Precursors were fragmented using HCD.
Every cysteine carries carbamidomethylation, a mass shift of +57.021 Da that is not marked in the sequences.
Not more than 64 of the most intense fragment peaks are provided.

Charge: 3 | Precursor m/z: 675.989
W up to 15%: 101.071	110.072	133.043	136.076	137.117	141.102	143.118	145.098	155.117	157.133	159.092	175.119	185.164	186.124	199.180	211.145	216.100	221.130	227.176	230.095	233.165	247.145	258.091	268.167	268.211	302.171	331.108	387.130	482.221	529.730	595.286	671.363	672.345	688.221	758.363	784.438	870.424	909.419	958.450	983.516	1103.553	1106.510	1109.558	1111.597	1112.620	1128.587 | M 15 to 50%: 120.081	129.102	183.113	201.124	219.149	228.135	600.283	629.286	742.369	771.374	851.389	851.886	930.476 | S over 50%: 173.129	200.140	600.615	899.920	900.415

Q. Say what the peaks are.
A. 200.140: a2; 900.415: y14^2+ 13C; 600.615: y14^3+ 13C; 899.920: y14^2+; 120.081: imm. F; 600.283: y14^3+; 851.886: y13^2+ 13C; 742.369: y5; 851.389: y13^2+; 629.286: y4; 771.374: y12^2+; 228.135: b2; 870.424: y6; 1111.597: y8; 175.119: y1; 101.071: imm. Q; 133.043: imm. C(cam); 688.221: PCEEGD internal; 482.221: y3; 983.516: y7

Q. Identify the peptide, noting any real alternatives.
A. NIPCEEGDKLQLFCFR, 0.99